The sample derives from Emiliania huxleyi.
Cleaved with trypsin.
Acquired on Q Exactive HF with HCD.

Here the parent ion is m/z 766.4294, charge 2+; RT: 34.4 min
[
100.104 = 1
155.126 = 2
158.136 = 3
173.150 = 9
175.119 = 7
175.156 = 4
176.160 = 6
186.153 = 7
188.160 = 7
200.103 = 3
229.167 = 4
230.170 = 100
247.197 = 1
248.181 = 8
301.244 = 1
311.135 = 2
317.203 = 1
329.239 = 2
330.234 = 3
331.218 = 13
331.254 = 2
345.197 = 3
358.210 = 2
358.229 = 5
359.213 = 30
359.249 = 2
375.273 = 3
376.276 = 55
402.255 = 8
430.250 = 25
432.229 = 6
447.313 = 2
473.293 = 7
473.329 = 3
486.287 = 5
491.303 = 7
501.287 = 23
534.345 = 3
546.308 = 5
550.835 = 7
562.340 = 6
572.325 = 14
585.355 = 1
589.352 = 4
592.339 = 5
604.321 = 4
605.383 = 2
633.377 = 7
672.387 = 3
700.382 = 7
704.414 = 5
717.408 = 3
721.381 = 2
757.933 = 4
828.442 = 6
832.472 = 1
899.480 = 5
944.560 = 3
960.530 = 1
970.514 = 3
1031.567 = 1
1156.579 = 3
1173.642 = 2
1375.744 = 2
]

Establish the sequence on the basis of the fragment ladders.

The precursor's neutral mass is 1530.844 Da, given m/z 766.4294 and charge 2+.

y series (read from the C-terminus; start 19.018, water plus a proton):
y1 376.276: +357.258 = K(+229.16)
y2 491.303: +115.027 = D
y3 562.340: +71.037 = A
y4 633.377: +71.037 = A
y5 704.414: +71.037 = A
y6 832.472: +128.058 = Q
y7 960.530: +128.058 = Q
y8 1031.567: +71.037 = A
y10 1173.642: +142.075 = maybe A + A
Subtract the last y ion from the whole peptide (MH+): 358.21 = E with the terminal +229.16

b ladder, starting at 1.007 for a proton, read from the N-terminus:
b1 359.213: +358.206 = E with the terminal +229.16
b2 430.250: +71.037 = A
b3 501.287: +71.037 = A
b4 572.325: +71.038 = A
b5 700.382: +128.057 = Q
b6 828.442: +128.060 = Q
b7 899.480: +71.038 = A
b8 970.514: +71.034 = A
b ion 1156.579: +186.065 = a gap consistent with W, or A + D, or E + G
From the last b ion to the whole peptide (MH+, less water): 357.26 = K(+229.16)

The peptide (+229.16)-EAAAQQAAADK(+229.16) is the match, with a theoretical mass of 1530.841 Da.

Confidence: 0.99
Peaks accounted for: {"230.170": "cleaved tag", "376.276": "y1", "359.213": "b1", "430.250": "b2", "501.287": "b3", "572.325": "b4", "331.218": "a1", "402.255": "a2", "491.303": "y2", "633.377": "y4", "700.382": "b5", "473.293": "a3", "828.442": "b6", "562.340": "y3", "704.414": "y5", "899.480": "b7", "200.103": "int(AQ)", "672.387": "a5", "970.514": "b8", "1156.579": "b10", "359.249": "y1-NH3", "1173.642": "y10", "1031.567": "y8", "832.472": "y6", "960.530": "y7"}